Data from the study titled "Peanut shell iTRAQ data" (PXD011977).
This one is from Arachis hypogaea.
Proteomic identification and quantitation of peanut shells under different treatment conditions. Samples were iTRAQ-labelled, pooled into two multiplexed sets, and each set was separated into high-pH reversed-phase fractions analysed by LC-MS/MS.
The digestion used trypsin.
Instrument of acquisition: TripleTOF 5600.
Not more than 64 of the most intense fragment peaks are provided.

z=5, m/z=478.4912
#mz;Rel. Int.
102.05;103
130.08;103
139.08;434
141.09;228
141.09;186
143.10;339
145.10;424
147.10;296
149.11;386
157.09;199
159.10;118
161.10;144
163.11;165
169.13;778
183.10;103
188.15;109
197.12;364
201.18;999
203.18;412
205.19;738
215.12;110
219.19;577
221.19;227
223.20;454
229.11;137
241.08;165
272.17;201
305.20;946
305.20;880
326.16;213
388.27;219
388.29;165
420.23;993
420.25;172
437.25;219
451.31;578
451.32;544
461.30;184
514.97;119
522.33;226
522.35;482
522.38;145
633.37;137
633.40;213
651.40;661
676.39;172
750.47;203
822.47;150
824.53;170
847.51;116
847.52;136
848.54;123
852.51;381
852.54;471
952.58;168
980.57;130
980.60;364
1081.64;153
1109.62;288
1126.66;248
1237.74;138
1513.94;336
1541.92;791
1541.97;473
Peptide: [iTRAQ8plex]-DK[iTRAQ8plex]QEK[iTRAQ8plex]PVEAK[iTRAQ8plex] (very strong)
Modifications: an iTRAQ 8-plex tag on the N-terminus, an iTRAQ 8-plex tag on K2, an iTRAQ 8-plex tag on K5 and an iTRAQ 8-plex tag on K10 | Elemental formula: C78[13C]28H182N26[15N]4O30 | Backbone bonds with an ion: 8 of 9 | Neutral mass: 2387.420 Da
Assigned peaks: y1 (451.32), y2 (522.35), y3-H2O (633.40), y3 (651.40), y4 (750.47), a2 (824.53), y5 (847.52), b2 (852.54), b3 (980.60), a4 (1081.64), b4 (1109.62), a5 (1513.94), b5 (1541.92)